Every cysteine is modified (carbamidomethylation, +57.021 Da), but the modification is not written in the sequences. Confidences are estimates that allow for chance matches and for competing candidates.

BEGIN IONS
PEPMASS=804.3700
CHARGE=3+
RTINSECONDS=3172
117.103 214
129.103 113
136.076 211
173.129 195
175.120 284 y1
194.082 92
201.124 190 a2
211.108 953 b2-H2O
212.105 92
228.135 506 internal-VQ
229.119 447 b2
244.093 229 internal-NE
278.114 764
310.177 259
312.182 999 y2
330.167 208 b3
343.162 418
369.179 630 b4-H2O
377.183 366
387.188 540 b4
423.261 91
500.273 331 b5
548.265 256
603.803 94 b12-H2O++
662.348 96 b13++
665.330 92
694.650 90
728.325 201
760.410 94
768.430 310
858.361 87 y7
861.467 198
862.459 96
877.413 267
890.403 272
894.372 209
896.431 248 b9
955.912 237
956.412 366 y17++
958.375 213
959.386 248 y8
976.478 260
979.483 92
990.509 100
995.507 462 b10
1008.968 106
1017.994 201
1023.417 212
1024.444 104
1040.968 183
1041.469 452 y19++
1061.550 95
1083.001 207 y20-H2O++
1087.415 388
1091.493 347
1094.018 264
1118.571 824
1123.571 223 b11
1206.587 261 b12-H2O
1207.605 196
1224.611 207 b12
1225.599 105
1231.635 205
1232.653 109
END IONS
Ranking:
* [+42.0106]-SVTGIMGHAVQTVETMNEGDHR [0.90]
Mods: acetylation on the N-terminus; Chemical formula: C98H159N31O36S2; Calculated mass: 2410.1005 Da; Backbone bonds with an ion: 13 of 21; Taxon: Homo sapiens; Neutral mass: 2410.088 Da; Stretches of unproven order: S1-V2, M6-A9, M16-D20

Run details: Sample: Homo sapiens. The experiment used HCD for fragmentation.